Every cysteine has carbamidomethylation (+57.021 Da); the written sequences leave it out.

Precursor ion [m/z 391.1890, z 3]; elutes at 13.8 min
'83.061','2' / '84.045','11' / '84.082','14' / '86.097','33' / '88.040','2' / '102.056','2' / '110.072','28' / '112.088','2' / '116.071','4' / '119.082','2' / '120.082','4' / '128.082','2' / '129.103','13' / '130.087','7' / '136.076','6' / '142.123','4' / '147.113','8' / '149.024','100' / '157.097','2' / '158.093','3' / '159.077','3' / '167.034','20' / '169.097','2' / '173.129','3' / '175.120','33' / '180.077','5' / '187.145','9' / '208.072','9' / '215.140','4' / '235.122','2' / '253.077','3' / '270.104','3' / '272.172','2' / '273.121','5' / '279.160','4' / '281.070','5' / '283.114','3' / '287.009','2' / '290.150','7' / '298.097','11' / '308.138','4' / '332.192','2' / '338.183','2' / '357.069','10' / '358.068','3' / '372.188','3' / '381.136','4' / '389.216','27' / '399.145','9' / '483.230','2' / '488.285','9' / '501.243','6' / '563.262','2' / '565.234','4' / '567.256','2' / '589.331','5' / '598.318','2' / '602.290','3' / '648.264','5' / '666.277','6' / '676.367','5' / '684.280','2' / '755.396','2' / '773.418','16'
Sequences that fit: {"TCHPSTVVDR": "firm, 99%"}
PTMs: only the fixed ones | Calculated mass: 1170.5452 Da | Matched intensity: 31% | Backbone bonds with an ion: 7 of 9 | Protein: N-acetyltransferase domain-containing protein (FUG_LOCUS89334, A0A2H3HST8) | Observed mass: 1170.545 Da
Assignments: 88.040 [immonium D], 110.072 [immonium H], 112.088 [immonium R-NH3], 158.093 [y1-NH3], 175.120 [y1], 273.121 [y2-NH3], 283.114 [b5-H2O^2+], 290.150 [y2], 372.188 [y3-NH3], 381.136 [b3-H2O], 389.216 [y3], 399.145 [b3], 488.285 [y4], 589.331 [y5], 676.367 [y6], 684.280 [b6], 773.418 [y7]

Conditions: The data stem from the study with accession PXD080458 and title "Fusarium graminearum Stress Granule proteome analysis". In terms of species, the sample is from Fusarium graminearum. Protease: trypsin. Data acquired on Q Exactive.